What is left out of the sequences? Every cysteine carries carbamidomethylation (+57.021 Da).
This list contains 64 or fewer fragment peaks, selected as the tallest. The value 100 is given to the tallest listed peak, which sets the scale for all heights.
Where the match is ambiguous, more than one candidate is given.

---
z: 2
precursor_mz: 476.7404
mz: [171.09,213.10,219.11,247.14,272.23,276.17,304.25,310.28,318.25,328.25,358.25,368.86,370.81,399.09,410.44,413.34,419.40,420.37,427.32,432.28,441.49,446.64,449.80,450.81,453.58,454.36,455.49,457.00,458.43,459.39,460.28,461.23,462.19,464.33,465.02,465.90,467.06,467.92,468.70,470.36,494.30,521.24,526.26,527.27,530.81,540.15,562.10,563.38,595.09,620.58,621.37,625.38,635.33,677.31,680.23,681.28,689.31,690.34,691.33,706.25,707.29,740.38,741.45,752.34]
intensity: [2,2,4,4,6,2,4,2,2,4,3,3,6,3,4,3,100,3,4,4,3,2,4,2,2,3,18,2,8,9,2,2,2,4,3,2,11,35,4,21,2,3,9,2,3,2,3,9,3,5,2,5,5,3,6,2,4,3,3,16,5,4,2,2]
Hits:
1. DPDVLHEK, probability 0.99
Formula: C41H65N11O15
Monoisotopic mass: 951.4662 Da
Error: +0.1 ppm
Cleavages seen: 6 of 7
Labelled peaks:
| m/z | ion |
|---|---|
| 213.10 | b(2) |
| 276.17 | y(2) |
| 328.25 | b(3) |
| 413.34 | y(3) |
| 419.40 | y(7)(2+) |
| 427.32 | b(4) |
| 467.92 | parent-H2O(2+) |
| 526.26 | y(4) |
| 527.27 | y(4)+i |
| 625.38 | y(5) |
| 677.31 | b(6) |
| 740.38 | y(6) |
| 741.45 | y(6)+i |

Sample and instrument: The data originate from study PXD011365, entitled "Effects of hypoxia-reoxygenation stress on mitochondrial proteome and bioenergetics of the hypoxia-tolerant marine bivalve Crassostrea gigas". The biological source of the sample is Magallana gigas. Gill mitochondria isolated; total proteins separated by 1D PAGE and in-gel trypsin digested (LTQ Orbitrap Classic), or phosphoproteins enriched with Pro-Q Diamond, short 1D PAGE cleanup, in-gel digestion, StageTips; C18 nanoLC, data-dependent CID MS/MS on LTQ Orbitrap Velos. Sample conditions: material: gill mitochondria; extract: phosphoprotein-enriched mitochondrial proteins. Digestion enzyme: trypsin. Fragment masses are of low resolution, good to about 0.5 m/z.